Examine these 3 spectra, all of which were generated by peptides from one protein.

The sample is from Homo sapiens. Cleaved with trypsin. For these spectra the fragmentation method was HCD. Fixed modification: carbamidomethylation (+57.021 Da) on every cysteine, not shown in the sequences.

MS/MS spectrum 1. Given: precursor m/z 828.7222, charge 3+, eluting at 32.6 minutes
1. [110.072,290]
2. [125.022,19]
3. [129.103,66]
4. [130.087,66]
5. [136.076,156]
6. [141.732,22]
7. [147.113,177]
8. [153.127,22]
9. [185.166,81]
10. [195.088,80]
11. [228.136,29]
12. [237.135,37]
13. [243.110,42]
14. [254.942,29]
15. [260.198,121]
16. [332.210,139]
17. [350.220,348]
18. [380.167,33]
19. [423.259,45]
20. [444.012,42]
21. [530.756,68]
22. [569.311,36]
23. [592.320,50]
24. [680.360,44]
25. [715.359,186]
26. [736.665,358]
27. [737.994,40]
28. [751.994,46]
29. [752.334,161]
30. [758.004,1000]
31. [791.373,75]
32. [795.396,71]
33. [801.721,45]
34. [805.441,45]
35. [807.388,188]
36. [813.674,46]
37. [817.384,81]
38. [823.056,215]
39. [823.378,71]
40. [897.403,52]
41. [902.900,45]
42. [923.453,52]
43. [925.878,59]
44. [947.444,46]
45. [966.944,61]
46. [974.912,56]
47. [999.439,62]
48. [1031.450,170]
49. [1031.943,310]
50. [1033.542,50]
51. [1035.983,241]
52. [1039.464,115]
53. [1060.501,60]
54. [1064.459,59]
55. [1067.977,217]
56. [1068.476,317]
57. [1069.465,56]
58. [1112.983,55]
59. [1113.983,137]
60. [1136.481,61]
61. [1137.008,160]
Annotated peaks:
y1	147.11
y2	260.20
y3	423.26
y5	680.36
y6	795.40
y7	923.45
y8	1060.50
y8(2+)	530.76
y14(2+)	897.40
y17(2+)	1039.46
y18(2+)	1067.98
y19(2+)	1136.48
y19(3+)	758.00
b3	350.22
b6	592.32
b8	805.44
b10	1033.54
b16(2+)	902.90
b17(2+)	966.94
b18(2+)	1031.45
b19(2+)	1112.98
y1-18	129.10
y1-17	130.09
b3-18	332.21
a2	185.17
parent-64(3+)	807.39
parent-17(3+)	823.06
int. HG	195.09
int. QV	228.14
int. VH	237.14
int. GGQ	243.11
int. HGGQ	380.17
imm H	110.07
imm Y	136.08
b18(2+) iso1	1031.94
y18(2+) iso1	1068.48
Rank 1: LVHGGQVNLDM[Oxidation]EDHQDQEYIK
Posterior probability: 99%

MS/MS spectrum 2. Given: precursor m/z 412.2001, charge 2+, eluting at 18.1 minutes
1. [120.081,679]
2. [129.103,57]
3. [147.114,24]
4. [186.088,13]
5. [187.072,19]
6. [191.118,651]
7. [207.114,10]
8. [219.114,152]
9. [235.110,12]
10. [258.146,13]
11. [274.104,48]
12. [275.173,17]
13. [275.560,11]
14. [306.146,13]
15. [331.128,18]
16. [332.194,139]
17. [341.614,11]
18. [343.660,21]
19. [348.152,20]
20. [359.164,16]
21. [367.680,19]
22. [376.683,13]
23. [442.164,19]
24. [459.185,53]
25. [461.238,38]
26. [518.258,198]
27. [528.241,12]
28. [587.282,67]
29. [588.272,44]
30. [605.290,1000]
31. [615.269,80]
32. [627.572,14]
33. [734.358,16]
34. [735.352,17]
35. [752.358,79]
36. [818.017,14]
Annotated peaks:
y1	147.11
y2	275.17
y3	332.19
y4	461.24
y5	518.26
y6	605.29
y7	752.36
y7(2+)	376.68
b2	219.11
b3	306.15
y1-18	129.10
y2-17	258.15
y6-18	587.28
y6-17	588.27
y7-18	734.36
y7-18(2+)	367.68
a2	191.12
int. GQ	186.09
int. GE	187.07
int. FS-28	207.11
int. FS	235.11
int. SGE	274.10
int. SGEG	331.13
imm F	120.08
Rank 1: AFSGEGQK
Posterior probability: 99%

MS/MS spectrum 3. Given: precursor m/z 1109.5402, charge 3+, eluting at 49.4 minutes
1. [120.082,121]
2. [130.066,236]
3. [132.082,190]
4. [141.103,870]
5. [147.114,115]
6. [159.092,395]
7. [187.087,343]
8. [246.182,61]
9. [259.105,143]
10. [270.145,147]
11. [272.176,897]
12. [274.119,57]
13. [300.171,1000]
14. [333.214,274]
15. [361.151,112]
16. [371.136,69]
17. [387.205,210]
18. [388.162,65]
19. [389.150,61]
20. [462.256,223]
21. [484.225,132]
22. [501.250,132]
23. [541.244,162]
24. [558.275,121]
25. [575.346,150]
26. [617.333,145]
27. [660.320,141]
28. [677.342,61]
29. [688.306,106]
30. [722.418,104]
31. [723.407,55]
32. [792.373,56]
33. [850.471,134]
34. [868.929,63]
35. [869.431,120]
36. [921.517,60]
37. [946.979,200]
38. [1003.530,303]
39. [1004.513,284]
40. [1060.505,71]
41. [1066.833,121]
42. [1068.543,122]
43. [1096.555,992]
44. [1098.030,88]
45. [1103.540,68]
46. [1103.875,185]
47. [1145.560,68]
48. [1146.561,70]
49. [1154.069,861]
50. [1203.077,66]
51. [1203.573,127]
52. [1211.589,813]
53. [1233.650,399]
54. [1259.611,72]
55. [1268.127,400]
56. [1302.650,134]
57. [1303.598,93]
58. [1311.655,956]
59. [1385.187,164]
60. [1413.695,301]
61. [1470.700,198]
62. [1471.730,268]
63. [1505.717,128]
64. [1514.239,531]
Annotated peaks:
y1	147.11
y2	246.18
y3	333.21
y4	462.26
y5	575.35
y6	722.42
y7	850.47
y8	921.52
y11	1233.65
y11(2+)	617.33
y15(2+)	868.93
y16(2+)	946.98
y17(2+)	1003.53
y19(2+)	1096.56
y20(2+)	1154.07
y21(2+)	1211.59
y22(2+)	1268.13
y23(2+)	1311.66
y24(2+)	1385.19
y25(2+)	1413.70
y26(2+)	1470.70
y27(2+)	1514.24
b2	300.17
b3	387.21
b4	501.25
b5	558.28
b7	792.37
b20(2+)	1146.56
b21(2+)	1203.57
y20-17(2+)	1145.56
y21-17(2+)	1203.08
y22-17(2+)	1259.61
y23-18(2+)	1302.65
y27-17(2+)	1505.72
b4-17	484.23
b5-17	541.24
b6-17	688.31
a2	272.18
parent-18(3+)	1103.54
parent-17(3+)	1103.88
int. SNG	259.11
int. WS	274.12
int. WSN	388.16
imm F	120.08
imm W	159.09
y15(2+) iso1	869.43
Rank 1: LWSNGFSLDDGELRPYNEPTNAQFLESVK
Posterior probability: 99%

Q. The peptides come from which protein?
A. UBX domain-containing protein 2B (UBXN2B, Q14CS0).

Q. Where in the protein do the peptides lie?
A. LWSNGFSLDDGELRPYNEPTNAQFLESVK (148-176), LVHGGQVNLDMEDHQDQEYIK (187-207), AFSGEGQK (214-221).

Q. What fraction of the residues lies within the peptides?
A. 18% of the sequence (58 out of 331 residues).